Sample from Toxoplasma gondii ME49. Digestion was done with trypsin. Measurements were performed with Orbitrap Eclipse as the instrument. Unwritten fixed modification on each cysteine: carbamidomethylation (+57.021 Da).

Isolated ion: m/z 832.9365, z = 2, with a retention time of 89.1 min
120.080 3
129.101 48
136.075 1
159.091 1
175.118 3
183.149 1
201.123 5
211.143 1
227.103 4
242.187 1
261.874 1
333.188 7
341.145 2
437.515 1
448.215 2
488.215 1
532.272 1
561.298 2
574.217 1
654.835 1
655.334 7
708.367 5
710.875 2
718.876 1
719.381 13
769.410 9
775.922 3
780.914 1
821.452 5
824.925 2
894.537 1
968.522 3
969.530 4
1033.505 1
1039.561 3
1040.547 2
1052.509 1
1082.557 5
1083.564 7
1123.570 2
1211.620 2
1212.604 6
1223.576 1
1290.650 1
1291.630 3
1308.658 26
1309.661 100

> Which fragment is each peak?
y1: 175.118
y3: 333.188
y4: 448.215
y5: 561.298
y6: 708.367
y7: 821.452
y8: 968.522
y9: 1082.557
y10: 1211.620
y11: 1308.658
y11++: 654.835
y12++: 718.876
y11-H2O: 1290.650
y11-NH3: 1291.630
a2: 201.123
PEN internal: 341.145
PENF internal: 488.215
Imm-F: 120.080
y9 isotope: 1083.564

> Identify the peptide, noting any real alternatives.
DLKPENFLFLDSAR (prob. 0.99)

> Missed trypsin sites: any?
None were missed.